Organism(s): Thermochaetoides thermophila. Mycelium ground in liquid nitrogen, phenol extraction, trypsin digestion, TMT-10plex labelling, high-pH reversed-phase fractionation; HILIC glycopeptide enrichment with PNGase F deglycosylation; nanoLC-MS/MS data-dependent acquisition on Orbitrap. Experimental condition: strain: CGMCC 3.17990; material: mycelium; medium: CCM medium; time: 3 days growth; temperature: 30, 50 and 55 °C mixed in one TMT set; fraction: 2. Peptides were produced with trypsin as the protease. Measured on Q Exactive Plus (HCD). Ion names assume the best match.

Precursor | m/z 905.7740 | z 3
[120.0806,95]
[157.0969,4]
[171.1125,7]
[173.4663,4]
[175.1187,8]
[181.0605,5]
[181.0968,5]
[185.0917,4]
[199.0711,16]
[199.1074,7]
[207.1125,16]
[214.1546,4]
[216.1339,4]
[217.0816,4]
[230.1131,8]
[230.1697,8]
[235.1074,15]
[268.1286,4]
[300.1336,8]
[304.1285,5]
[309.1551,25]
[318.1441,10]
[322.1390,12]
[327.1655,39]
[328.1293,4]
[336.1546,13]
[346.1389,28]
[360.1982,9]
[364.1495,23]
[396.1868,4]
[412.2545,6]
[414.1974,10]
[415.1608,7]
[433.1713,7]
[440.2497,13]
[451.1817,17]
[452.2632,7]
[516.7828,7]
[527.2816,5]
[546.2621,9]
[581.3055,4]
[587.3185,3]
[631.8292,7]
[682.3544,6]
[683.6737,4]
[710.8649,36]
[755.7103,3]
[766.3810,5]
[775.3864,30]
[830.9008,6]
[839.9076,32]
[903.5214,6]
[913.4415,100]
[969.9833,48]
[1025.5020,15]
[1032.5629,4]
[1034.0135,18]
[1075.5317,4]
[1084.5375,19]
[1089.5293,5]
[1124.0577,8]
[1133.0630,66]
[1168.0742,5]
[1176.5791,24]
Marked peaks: {"y1": 175.1187, "y3": 360.1982, "y5": 546.2621, "y6": 903.5214, "y6(2+)": 452.2632, "y7": 1032.5629, "y7(2+)": 516.7828, "y8(2+)": 581.3055, "y9(2+)": 631.8292, "y10(2+)": 682.3544, "y11(2+)": 710.8649, "y12(2+)": 775.3864, "y13(2+)": 839.9076, "y14(2+)": 913.4415, "y15(2+)": 969.9833, "y16(2+)": 1034.0135, "y17(2+)": 1084.5375, "y18(2+)": 1133.0630, "y19(2+)": 1176.5791, "b2": 217.0816, "b3": 364.1495, "b4": 451.1817, "y12-H2O(2+)": 766.3810, "y13-H2O(2+)": 830.9008, "y16-NH3(2+)": 1025.5020, "y17-H2O(2+)": 1075.5317, "y18-H2O(2+)": 1124.0577, "y19-NH3(2+)": 1168.0742, "b2-H2O": 199.0711, "b3-H2O": 346.1389, "b4-H2O": 433.1713, "a3": 336.1546, "int(SP-CO)": 157.0969, "int(PT-CO)": 171.1125, "int(PT-H2O)": 181.0968, "int(SP)": 185.0917, "int(PT)": 199.1074, "int(SF-CO)": 207.1125, "int(TQ)": 230.1131, "int(SF)": 235.1074, "int(SFS-H2O)": 304.1285, "int(PTQ-H2O)": 309.1551, "int(SFS)": 322.1390, "int(PTQ)": 327.1655, "int(SPTQ)": 414.1974, "int(PTQI)": 440.2497, "int(PTQIF)": 587.3185, "Imm-F": 120.0806, "whole tag": 230.1697}
Rank 1: [Acetyl]-SSFSPTQIFEEGTTEEK[TMT6plex]GENAR
Estimated probability: 0.90
Chemical formula: C113[13C]4H180N29[15N]O44
Calculated mass: 2714.2874 Da
Share of listed intensity explained: 92%
Backbone bonds with an ion: 18 of 21
Protein's organism: Chaetomium thermophilum
Measured neutral mass: 2714.300 Da
Order not fixed by the main ion series: S1-S2, G18-E19, N20-A21